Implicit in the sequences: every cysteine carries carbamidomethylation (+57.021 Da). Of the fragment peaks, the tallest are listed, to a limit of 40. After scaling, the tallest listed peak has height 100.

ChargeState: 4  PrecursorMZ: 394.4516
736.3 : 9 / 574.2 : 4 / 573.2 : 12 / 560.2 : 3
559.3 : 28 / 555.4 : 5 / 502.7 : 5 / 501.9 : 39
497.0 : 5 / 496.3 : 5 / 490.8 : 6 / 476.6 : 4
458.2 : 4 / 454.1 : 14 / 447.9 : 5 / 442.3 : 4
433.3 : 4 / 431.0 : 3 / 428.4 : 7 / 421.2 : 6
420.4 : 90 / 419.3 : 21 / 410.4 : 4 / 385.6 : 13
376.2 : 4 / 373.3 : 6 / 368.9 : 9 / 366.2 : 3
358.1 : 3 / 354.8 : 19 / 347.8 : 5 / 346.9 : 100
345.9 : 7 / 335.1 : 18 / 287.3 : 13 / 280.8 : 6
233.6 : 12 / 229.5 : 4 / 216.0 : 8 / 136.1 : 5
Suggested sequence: SKIEDYFPEYKR
Posterior probability: 99%
Modified residues: none | Elemental formula: C73H107N17O22 | Monoisotopic mass: 1573.7777 Da | Backbone bonds with an ion: 6 of 11 | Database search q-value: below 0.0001 | Residues whose order the peaks leave open: S1-K2, I3-E4, P8-E9, Y10-R12
Assigned peaks:
  136.1 Y immonium
  216.0 b(2)
  233.6 y(3)^2+
  287.3 b(5)^2+
  335.1 y(7)^3+
  346.9 y(5)^2+
  368.9 b(6)^2+
  420.4 y(6)^2+
  442.3 b(7)^2+
  454.1 y(10)^3+
  458.2 b(4)
  501.9 y(7)^2+
  559.3 y(8)^2+
  573.2 b(5)
  574.2 b(5) M+1
  736.3 b(6)

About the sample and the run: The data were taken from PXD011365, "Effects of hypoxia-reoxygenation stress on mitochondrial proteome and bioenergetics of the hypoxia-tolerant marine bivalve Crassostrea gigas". The specimen is from Magallana gigas. Experimental condition: material: gill mitochondria; extract: phosphoprotein-enriched mitochondrial proteins. enzyme=trypsin. Fragment tolerance: 0.5 m/z.